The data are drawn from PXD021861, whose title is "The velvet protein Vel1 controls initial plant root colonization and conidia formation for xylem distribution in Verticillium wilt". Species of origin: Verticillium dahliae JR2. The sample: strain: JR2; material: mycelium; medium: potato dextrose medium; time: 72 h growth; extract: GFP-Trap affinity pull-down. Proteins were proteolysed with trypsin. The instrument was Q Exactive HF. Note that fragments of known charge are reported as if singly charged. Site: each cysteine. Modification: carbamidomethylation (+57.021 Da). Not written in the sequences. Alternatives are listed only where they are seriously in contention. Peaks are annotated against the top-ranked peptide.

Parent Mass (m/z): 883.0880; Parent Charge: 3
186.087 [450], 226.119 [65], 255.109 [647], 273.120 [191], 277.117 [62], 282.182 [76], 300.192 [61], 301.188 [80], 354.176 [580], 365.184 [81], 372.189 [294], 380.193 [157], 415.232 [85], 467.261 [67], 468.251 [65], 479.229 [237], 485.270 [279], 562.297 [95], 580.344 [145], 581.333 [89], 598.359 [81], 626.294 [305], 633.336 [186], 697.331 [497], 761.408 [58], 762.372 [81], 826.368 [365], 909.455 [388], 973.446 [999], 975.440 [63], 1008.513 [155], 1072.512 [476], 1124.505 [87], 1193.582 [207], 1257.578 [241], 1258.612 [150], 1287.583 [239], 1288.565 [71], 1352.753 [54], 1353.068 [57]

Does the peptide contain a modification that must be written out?
Yes. Modification entry: oxidation on M23.

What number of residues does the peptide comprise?
Length: 25 residues.

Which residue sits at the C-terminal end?
K (lysine).

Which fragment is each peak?
186.087 -> b2; 255.109 -> b3-H2O; 273.120 -> b3; 277.117 -> internal-FE; 282.182 -> internal-SVI-H2O; 300.192 -> internal-SVI; 301.188 -> y3-CH4SO; 354.176 -> b4-H2O; 365.184 -> y3; 372.189 -> b4; 415.232 -> y4-CH4SO; 467.261 -> b5-H2O; 468.251 -> b5-NH3; 479.229 -> y4; 485.270 -> b5; 562.297 -> y5-CH4SO; 580.344 -> b6-H2O; 581.333 -> b6-NH3; 598.359 -> b6; 626.294 -> y5; 633.336 -> y6-CH4SO; 697.331 -> y6; 761.408 -> b7; 762.372 -> y7-CH4SO; 826.368 -> y7; 973.446 -> y8; 1008.513 -> y9-CH4SO; 1072.512 -> y9; 1257.578 -> y11; 1258.612 -> y24-NH3^2

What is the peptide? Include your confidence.
NASVILYGDGASNQGQVFEAFNM(+15.99)AK
Chance of being right: 99%
Next best: none in contention

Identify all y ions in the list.
y3, y4, y5, y6, y7, y8, y9 and y11.

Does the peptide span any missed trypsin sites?
No missed cleavages.

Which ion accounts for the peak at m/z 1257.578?
Ion: y11. m/z: 1257.578. Corresponds to the last 11 residues (GQVFEAFNMAK), charge 1+.

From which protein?
Pyruvate dehydrogenase E1 component subunit alpha (BJF96_g4570, A0A2J8CZL4), residues 205 to 229.